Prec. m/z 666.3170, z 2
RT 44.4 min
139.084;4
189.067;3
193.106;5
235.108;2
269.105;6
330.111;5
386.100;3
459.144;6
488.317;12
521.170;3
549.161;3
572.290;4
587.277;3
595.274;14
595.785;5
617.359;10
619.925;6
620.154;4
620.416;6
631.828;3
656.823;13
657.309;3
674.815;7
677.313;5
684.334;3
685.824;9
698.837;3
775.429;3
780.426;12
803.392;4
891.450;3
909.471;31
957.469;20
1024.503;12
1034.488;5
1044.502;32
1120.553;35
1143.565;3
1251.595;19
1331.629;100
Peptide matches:
  GMVSGPGEAEEIR (confidence 90%)
Mods: none; Elemental formula: C54H90N16O21S; Bond coverage: 4 of 12; Precursor neutral mass: 1330.619 Da
Ions assigned:
m/z 803.392: y7
m/z 957.469: y9
m/z 1044.502: y10
m/z 1143.565: y11
m/z 572.290: y11++
m/z 189.067: b2
m/z 657.309: p-H2O++
m/z 1331.629: p

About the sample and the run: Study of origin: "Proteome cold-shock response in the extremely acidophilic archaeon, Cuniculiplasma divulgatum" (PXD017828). Sampled organism(s): Cuniculiplasma divulgatum. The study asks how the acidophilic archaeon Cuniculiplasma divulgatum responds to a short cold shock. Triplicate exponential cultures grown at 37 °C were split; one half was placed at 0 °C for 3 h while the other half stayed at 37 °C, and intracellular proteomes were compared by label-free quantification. Recorded for this sample: strain: S5 (JCM 30642T); material: cells; medium: modified DSMZ medium 88. Proteolytic enzyme: trypsin.